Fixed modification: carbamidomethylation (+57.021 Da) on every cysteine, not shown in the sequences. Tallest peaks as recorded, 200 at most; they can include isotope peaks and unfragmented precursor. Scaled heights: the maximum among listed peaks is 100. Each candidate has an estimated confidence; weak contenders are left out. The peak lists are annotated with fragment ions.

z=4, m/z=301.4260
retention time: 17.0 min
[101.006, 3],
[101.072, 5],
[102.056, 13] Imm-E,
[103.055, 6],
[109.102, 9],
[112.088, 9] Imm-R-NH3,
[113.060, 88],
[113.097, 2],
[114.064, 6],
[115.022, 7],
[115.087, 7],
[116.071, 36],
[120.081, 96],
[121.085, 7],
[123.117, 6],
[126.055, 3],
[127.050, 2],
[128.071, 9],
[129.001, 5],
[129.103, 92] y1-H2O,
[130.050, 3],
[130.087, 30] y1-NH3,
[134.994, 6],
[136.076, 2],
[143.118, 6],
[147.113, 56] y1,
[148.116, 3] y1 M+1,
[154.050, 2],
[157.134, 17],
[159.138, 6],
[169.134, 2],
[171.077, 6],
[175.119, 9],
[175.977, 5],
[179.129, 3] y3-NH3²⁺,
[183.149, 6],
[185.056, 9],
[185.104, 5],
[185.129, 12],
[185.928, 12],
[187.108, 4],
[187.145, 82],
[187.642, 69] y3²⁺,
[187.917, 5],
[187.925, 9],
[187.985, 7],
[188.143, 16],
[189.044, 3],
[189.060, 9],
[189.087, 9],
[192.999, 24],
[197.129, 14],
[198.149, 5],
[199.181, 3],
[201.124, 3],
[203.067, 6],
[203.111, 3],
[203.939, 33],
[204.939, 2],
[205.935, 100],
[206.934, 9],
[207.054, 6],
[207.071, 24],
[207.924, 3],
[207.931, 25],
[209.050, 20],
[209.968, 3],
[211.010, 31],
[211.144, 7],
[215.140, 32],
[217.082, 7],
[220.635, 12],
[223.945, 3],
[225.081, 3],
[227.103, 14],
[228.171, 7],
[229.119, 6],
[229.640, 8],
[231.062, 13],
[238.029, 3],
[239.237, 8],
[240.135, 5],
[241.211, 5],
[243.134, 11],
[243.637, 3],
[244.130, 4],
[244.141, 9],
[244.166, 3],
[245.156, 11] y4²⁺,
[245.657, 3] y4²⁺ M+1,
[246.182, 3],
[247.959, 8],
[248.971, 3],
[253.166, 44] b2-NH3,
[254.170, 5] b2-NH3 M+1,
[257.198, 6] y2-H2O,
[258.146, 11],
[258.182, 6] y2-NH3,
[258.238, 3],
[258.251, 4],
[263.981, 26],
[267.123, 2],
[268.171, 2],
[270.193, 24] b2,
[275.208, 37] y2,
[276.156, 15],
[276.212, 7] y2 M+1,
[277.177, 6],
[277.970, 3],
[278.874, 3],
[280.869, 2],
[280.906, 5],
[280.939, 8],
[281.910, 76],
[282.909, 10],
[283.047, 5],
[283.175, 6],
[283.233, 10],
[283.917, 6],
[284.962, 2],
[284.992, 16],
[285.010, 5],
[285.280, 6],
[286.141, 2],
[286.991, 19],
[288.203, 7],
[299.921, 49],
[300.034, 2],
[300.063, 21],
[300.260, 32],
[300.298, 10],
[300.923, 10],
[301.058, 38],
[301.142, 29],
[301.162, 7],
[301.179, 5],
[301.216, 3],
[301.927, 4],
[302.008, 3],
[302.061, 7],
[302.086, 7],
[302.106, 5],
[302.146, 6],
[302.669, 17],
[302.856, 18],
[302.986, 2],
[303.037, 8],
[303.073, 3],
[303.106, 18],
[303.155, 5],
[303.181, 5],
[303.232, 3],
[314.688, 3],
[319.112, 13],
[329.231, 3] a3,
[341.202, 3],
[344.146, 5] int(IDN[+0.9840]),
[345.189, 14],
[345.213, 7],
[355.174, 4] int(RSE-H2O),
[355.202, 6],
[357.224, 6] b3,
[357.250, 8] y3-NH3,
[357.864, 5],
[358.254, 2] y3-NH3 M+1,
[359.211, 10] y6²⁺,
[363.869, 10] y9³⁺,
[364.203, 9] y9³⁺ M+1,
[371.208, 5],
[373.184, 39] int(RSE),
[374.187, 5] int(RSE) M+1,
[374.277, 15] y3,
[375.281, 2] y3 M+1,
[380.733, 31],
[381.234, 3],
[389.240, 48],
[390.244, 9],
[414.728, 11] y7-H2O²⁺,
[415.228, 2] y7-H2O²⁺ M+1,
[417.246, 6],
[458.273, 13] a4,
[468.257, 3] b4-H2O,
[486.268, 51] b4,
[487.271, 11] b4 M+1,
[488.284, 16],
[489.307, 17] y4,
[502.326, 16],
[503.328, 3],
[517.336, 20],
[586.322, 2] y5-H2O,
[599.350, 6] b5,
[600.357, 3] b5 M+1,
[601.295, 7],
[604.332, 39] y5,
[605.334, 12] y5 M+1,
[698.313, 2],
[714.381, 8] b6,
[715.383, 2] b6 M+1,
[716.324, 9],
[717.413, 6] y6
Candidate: LRSEIDN[+0.9840]VKK (0.99)
Formula: C51H91N15O18; Explained intensity: 28%; Source protein: Keratin, type II cytoskeletal 1 (KRT1, P04264); Residues: 408-417; Measured neutral mass: 1201.675 Da; Residues whose order the peaks leave open: none

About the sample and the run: The sample material stems from Homo sapiens. Experimental condition: strain: SH-SY5Y; material: cells; genotype: tetracycline-inducible TrkA expression, induced; treatment: NGF, unstimulated control (SILAC mix); method: Q Exactive, triple SILAC labelling; extract: TrkA interactome pull-down; silac time points: 0, 5, 10 min. The proteins underwent trypsin digestion. Fragmented using HCD.